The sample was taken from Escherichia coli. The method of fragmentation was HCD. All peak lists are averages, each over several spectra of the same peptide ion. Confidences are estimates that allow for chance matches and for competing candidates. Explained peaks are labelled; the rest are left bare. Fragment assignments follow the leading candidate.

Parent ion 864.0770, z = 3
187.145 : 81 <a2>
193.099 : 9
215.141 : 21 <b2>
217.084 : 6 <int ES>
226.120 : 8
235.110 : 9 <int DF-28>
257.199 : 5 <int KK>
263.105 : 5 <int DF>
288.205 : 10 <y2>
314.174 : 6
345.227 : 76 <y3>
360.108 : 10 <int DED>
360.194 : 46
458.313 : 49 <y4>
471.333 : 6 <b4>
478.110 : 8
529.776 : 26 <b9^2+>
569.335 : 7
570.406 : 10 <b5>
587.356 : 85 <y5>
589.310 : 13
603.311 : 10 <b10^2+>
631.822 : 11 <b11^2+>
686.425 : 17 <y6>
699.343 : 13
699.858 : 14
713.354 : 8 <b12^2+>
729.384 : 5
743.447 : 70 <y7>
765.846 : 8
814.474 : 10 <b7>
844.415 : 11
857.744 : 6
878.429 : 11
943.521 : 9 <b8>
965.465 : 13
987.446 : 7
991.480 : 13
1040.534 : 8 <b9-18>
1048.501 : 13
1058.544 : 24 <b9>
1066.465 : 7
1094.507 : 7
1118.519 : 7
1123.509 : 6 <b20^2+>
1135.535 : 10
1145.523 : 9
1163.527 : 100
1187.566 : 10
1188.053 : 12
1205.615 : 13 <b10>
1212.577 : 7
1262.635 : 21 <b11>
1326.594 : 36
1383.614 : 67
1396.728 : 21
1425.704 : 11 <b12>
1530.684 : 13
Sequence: TLKKVEDEDFGYCESCGVEIGIR (very high)
Mods: none | Molecular formula: C111H176N28O39S2 | Share of listed intensity explained: 54% | Order taken from the database: T1-L2, E6-D7, C13-C16, I22-R23